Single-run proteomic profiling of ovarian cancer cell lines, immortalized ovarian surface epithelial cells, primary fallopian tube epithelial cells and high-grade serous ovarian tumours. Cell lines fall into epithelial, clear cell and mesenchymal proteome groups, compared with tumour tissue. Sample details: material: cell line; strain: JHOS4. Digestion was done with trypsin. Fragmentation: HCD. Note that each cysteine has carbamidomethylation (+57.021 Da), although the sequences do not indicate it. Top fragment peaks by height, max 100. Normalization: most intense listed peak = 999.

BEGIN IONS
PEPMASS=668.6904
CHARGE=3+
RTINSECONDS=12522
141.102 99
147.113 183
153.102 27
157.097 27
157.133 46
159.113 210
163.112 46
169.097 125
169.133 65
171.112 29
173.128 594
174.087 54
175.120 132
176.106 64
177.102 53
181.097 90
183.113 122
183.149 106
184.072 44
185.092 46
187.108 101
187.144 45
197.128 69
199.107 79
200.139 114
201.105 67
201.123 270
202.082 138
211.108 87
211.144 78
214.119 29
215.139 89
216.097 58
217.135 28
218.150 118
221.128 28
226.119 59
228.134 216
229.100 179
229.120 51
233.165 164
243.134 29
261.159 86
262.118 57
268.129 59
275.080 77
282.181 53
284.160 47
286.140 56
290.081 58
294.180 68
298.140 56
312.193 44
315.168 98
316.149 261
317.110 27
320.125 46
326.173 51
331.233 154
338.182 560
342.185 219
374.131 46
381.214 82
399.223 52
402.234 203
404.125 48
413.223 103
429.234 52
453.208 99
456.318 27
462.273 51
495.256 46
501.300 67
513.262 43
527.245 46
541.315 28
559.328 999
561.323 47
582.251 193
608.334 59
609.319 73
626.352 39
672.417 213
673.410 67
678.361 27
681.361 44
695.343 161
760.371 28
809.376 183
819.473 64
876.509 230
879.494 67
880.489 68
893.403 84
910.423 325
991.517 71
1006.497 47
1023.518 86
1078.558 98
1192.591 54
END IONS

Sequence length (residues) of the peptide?
19 residues long.

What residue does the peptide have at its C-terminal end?
Lysine (K).

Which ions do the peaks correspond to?
y1 +K: 147.113
y2 +A: 218.150
y3 +L: 331.233
y4 +M: 462.273
y5 +P: 559.328
y6 +I: 672.417
y7 +F: 819.473
y8 +G: 876.509
y9 +D: 991.517
y10 +S: 1078.558
y11 +N: 1192.591
b2 +LN: 228.134
b3 +S: 315.168
b5 +PT: 513.262
b6 +L: 626.352
y2-NH3: 201.123
b2-NH3: 211.108
b3-NH3: 298.140
b5-H2O: 495.256
b6-H2O: 608.334
b6-NH3: 609.319
a2: 200.139
int. SPT-H2O: 268.129
int. SPT: 286.140
int. PTL-H2O: 294.180
int. PTL: 312.193
int. NSD: 317.110
int. DGF: 320.125
int. IPM: 342.185
int. NSDG: 374.131
int. SPTL: 399.223
int. PMLA: 413.223

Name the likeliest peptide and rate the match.
* LNSPTLSVNSDGFIPMLAK | 0.99